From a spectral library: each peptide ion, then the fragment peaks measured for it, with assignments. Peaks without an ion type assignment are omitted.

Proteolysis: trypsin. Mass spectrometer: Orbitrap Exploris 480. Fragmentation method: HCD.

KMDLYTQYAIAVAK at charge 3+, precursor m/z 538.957
[
101.071, 26 <immonium Q>
104.053, 12 <immonium M>
129.102, 73 <y1-H2O>
130.086, 20 <y1-NH3>
136.075, 100 <immonium Y>
147.113, 46 <y1>
159.113, 25 <y3 2+>
200.140, 11 <y2-H2O>
218.150, 13 <y2>
388.255, 14 <y4>
488.252, 15 <b4>
501.339, 15 <y5>
572.378, 23 <y6>
651.316, 18 <b5>
669.364, 12 <y12-H2O 2+>
734.358, 11 <b6-H2O>
735.446, 28 <y7>
880.423, 12 <b7>
]
Probability: 99%

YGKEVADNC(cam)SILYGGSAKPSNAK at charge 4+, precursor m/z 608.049
[
129.102, 45 <y1-H2O>
130.086, 9 <y1-NH3>
133.043, 28 <immonium C(cam)>
136.075, 100 <immonium Y>
147.112, 19 <y1>
186.123, 7 <internal GK>
199.180, 12 <internal IL-CO>
201.123, 20 <y2-NH3>
218.150, 8 <y2>
221.092, 6 <b2>
227.175, 9 <internal IL>
249.159, 21 <internal LY-CO>
277.154, 7 <internal LY>
314.207, 9 <internal SIL>
439.207, 12 <b8 2+>
458.746, 42 <y10 2+>
478.229, 8 <b4>
516.278, 40 <y5>
540.277, 96 <y11 2+>
577.296, 16 <b5>
596.819, 94 <y12 2+>
630.329, 7 <b6-H2O>
644.374, 10 <y6>
648.335, 13 <b6>
653.361, 37 <y13 2+>
696.877, 37 <y14 2+>
763.361, 18 <b7>
776.893, 10 <y15 2+>
802.445, 7 <y8>
859.467, 12 <y9>
877.403, 14 <b8>
916.483, 53 <y10>
1079.547, 30 <y11>
1107.436, 7 <b10-NH3>
1192.631, 8 <y12>
]
Probability: 99%

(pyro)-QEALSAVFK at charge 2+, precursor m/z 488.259
[
120.081, 24 <immonium F>
129.102, 24 <y1-H2O>
130.086, 12 <y1-NH3>
147.113, 26 <y1>
213.086, 18 <a2>
241.081, 15 <b2>
254.149, 9 <internal ALS-H2O>
258.145, 13 <internal SAV>
272.159, 6 <internal ALS>
284.121, 7 <a3>
294.181, 43 <y2>
312.118, 17 <b3>
393.249, 12 <y3>
464.286, 20 <y4>
494.226, 6 <b5-H2O>
512.231, 5 <b5>
551.318, 100 <y5>
565.257, 5 <b6-H2O>
664.403, 25 <y6>
735.439, 18 <y7>
]
Probability: 99%